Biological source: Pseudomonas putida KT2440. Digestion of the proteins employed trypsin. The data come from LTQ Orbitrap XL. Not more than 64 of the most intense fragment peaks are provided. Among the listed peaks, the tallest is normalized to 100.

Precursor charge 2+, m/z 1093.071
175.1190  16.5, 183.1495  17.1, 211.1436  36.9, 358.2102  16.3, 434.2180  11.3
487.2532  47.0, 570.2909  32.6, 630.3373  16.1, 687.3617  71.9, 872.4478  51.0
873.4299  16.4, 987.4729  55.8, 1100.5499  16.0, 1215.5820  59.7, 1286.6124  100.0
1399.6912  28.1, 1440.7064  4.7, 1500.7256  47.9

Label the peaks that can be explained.
175.1190 is y1, 183.1495 is int(PL-CO), 211.1436 is int(PL), 358.2102 is int(PLF), 434.2180 is y3, 487.2532 is int(PLFE), 630.3373 is y5, 687.3617 is y6, 872.4478 is y8, 987.4729 is y9, 1100.5499 is y10, 1215.5820 is y11, 1286.6124 is y12, 1399.6912 is y13, 1500.7256 is y14

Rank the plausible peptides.
VVPLFETLADLDNAGPVMQR
Match confidence: 99%

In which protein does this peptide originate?
Phosphoenolpyruvate carboxylase (ppc, Q88MR4), residues 497 to 516.

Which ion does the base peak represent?
The m/z 1286.6124 peak is y12, meaning the last 12 residues (ADLDNAGPVMQR), charge 1+.

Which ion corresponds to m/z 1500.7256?
What appears at m/z 1500.7256 is y14, namely the last 14 residues (TLADLDNAGPVMQR), charge 1+.

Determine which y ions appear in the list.
y1, y3, y5, y6, y8, y9, y10, y11, y12, y13 and y14.